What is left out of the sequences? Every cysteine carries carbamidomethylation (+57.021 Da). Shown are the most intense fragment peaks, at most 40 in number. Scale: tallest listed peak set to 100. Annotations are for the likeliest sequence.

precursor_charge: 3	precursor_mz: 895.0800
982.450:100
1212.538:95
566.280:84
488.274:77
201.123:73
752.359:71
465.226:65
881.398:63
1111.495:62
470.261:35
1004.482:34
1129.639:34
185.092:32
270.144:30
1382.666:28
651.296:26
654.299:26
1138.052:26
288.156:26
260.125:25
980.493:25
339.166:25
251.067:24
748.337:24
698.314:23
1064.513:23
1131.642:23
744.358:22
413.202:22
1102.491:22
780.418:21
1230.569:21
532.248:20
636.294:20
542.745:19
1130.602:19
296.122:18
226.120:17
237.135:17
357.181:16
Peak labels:
982.45	y9
1212.54	y11
566.28	y6
752.36	y7
465.23	y5
881.40	y8
1111.50	y10
1382.67	y13
651.30	b11++
654.30	y12-H2O++
748.34	b6-NH3
1102.49	b9
1230.57	b10
542.75	b9-H2O++
Top hit: RVEHN[Deamidated]QSYSQAGITETEWTSGSSK
Reliability: 0.45
Other candidates: RVEHNQ[Deamidated]SYSQAGITETEWTSGSSK, 0.45
From protein: Lamina-associated polypeptide 2, isoforms beta/gamma (TMPO, P42167)
Location: 216-239
Species: Homo sapiens
Precursor neutral mass: 2682.218 Da

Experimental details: The sample analysed here came from Homo sapiens. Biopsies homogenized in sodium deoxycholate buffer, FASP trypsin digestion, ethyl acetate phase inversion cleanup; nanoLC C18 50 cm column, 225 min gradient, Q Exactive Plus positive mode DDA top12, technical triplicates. Recorded for this sample: material: colon mucosa biopsy (sigmoid); clinical group: ulcerative colitis (non-inflamed tissue); method: nanoLC C18, Q Exactive Plus, positive DDA, label-free. Digestion was done with trypsin. Precursor fragmentation: HCD.